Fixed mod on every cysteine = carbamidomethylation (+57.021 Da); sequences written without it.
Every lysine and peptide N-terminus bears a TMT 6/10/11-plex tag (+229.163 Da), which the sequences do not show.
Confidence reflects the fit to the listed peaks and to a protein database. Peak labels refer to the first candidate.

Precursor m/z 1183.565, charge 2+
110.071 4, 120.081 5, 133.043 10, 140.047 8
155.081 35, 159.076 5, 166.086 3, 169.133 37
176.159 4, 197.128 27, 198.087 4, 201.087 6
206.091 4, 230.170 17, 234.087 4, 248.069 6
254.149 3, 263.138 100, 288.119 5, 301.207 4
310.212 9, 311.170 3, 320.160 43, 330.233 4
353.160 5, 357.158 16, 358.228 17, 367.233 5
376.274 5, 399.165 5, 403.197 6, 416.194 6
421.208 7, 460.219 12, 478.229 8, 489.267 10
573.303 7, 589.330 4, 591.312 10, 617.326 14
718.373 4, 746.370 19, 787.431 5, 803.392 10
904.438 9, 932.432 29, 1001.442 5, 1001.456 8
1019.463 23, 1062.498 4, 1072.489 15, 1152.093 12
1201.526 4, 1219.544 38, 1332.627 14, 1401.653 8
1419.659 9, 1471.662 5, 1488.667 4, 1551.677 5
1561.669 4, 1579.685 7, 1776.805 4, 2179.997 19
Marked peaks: 166.086: y1 +F, 263.138: y2 +P, 320.160: y3 +G, 421.208: y4 +T, 478.229: y5 +G, 591.312: y6 +L, 787.431: y8 +PV, 358.228: b1 +Q, 489.267: b2 +M, 617.326: b3 +Q, 746.370: b4 +E, 803.392: b5 +G, 932.432: b6 +E, 1019.463: b7 +S, 1219.544: b9 +AE, 1332.627: b10 +L, 1419.659: b11 +S, 1579.685: b12 +C, 403.197: y4-18, 460.219: y5-18, 573.303: y6-18, 1001.456: b7-18, 1072.489: b8-18, 1201.526: b9-18, 1401.653: b11-18, 1561.669: b12-18, 330.233: a1, 589.330: a3, 718.373: a4, 904.438: a6, 155.081: int. GP, 159.076: int. SA, 169.133: int. PV-28, 197.128: int. PV, 201.087: int. AE, 248.069: int. SC, 288.119: int. ESA, 310.212: int. PVL, 357.158: int. CPV, 367.233: int. PVLG, 120.081: F immonium, 133.043: C(cam) immonium, 230.170: whole tag
Suggested sequence: QMQEGESAELSCPVLGTGPF (prob. 0.99)
Intensity explained: 84% | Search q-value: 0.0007 | Peptide ends: one end was not made by the enzyme | Order taken from the database: A8-E9, P13-V14

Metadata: Sample source (organism): Nematostella vectensis. Experimental condition: material: decellularized mesoglea (extracellular matrix). The protease here was trypsin. Spectrometer: Q Exactive.